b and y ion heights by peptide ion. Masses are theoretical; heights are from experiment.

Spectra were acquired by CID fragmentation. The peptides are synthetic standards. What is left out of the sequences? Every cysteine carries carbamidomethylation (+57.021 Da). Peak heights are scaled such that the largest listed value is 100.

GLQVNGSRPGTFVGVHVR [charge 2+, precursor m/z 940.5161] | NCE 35
- 299.171=4 = b3
- 398.240=3 = b4
- 411.246=6 = y3
- 510.315=2 = y4
- 512.283=2 = b5
- 534.801=1 = y10^2
- 567.336=11 = y5
- 569.304=1 = b6
- 607.817=2 = b12^2
- 612.852=3 = y11^2
- 656.336=5 = b7
- 657.352=1 = b13^2
- 666.405=6 = y6
- 684.878=10 = y13^2
- 685.862=3 = b14^2
- 735.397=3 = b15^2
- 741.900=4 = y14^2
- 791.434=5 = y15^2
- 803.926=34 = b16^2
- 812.437=43 = b8
- 813.473=23 = y7
- 853.460=11 = b17^2
- 855.463=3 = y16^2
- 909.490=13 = b9
- 912.005=6 = y17^2
- 914.521=9 = y8
- 966.512=1 = b10
- 971.542=4 = y9
- 1067.559=3 = b11
- 1068.595=100 = y10
- 1214.628=5 = b12
- 1313.696=8 = b13
- 1370.718=5 = b14
- 1469.786=27 = b15
- 1606.845=5 = b16
- 1705.913=24 = b17

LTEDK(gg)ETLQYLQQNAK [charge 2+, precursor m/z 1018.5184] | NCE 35
- 332.193=8 = y3
- 459.209=4 = b4
- 460.251=16 = y4
- 553.304=5 = y9^2
- 586.793=4 = b9^2
- 588.310=39 = y5
- 603.828=1 = y10^2
- 701.394=70 = y6
- 789.418=18 = y12^2
- 830.389=31 = b6
- 846.931=12 = y13^2
- 852.926=1 = b13^2
- 864.457=100 = y7
- 909.947=2 = b14^2
- 911.453=20 = y14^2
- 931.437=20 = b7
- 945.466=11 = b15^2
- 961.976=37 = y15^2
- 992.516=73 = y8
- 1044.521=32 = b8
- 1105.600=37 = y9
- 1172.579=37 = b9
- 1206.648=58 = y10
- 1335.690=58 = y11
- 1448.727=36 = b11
- 1576.785=16 = b12
- 1577.828=18 = y12
- 1692.855=2 = y13
- 1704.844=8 = b13
- 1818.887=4 = b14
- 1889.924=2 = b15

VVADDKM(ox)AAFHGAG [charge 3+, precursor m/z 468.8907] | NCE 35
- 171.082=10 = y4^2
- 199.144=11 = b2
- 423.705=1 = b8^2
- 453.219=1 = y9^2
- 459.223=2 = b9^2
- 488.225=2 = y5
- 510.732=8 = y10^2
- 559.262=1 = y6
- 568.245=7 = y11^2
- 603.764=100 = y12^2
- 630.299=1 = y7
- 653.298=12 = y13^2

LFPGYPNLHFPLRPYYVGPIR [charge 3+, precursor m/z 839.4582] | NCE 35
- 665.885=5 = y11^2
- 739.419=5 = y12^2
- 970.039=64 = y16^2
- 1051.570=5 = y17^2
- 1080.081=9 = y18^2
- 1128.607=100 = y19^2

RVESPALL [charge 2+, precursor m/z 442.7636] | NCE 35
- 132.102=8 = y1
- 245.186=9 = y2
- 320.674=2 = b6^2
- 377.216=100 = b7^2
- 385.219=3 = b3
- 413.276=4 = y4
- 472.251=4 = b4
- 500.308=2 = y5
- 640.341=31 = b6
- 753.425=69 = b7

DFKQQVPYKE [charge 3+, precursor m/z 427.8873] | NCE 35
- 263.103=5 = b2
- 276.155=2 = y2
- 318.174=4 = y5^2
- 324.161=15 = b5^2
- 373.695=87 = b6^2
- 439.219=2 = y3
- 510.280=24 = y8^2
- 519.256=2 = b4
- 536.271=100 = y4
- 635.340=2 = y5
- 647.315=33 = b5
- 746.383=8 = b6